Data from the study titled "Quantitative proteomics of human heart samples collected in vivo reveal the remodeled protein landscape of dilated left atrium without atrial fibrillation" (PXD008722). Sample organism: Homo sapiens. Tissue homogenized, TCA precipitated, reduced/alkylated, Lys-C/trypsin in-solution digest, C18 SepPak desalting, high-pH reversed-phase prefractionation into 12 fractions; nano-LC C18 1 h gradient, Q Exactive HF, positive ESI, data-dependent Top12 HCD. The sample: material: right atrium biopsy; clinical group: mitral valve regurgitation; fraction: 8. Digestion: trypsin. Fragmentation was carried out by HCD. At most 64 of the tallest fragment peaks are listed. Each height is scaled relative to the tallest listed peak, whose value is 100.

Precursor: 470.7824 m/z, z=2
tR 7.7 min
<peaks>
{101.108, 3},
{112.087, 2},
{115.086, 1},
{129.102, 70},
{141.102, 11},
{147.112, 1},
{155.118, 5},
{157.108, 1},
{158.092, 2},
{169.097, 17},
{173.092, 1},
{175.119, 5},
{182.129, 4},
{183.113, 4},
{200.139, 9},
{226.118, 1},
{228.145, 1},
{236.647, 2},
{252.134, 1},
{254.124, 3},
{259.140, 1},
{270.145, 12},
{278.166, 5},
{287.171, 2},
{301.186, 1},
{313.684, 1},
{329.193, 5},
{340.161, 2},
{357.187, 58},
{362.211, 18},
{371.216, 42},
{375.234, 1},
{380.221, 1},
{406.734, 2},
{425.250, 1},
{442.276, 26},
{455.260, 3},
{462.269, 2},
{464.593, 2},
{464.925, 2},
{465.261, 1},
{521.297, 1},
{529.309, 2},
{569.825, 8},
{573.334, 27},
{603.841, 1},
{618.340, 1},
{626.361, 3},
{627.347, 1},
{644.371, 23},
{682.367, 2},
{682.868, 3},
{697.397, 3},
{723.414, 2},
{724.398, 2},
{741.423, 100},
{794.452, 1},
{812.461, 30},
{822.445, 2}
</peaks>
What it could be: {"KAPATPVTR": "confident, 99%"}
Molecular formula: C41H73N13O12
Mass error: +0.1 ppm
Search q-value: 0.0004
Observed mass: 939.550 Da
Fragment matches: a1 at 101.108; R-NH3 immonium at 112.087; AP-CO internal at 141.102; y1-H2O at 157.108; y1-NH3 at 158.092; AP internal at 169.097; AT internal at 173.092; y1 at 175.119; b2-H2O at 182.129; b2-NH3 at 183.113; b2 at 200.139; y4 2+ at 236.647; PAT-H2O internal at 252.134; y2-NH3 at 259.140; PAT internal at 270.145; y5-H2O 2+ at 278.166; y5 2+ at 287.171; y6-H2O 2+ at 313.684; y7-H2O 2+ at 362.211; y7 2+ at 371.216; y3 at 375.234; y8 2+ at 406.734; y4-NH3 at 455.260; parent-NH3 2+ at 462.269; y5 at 573.334; y6-H2O at 626.361; y6-NH3 at 627.347; y6 at 644.371; y7-H2O at 723.414; y7-NH3 at 724.398; y7 at 741.423; y8-H2O at 794.452; y8 at 812.461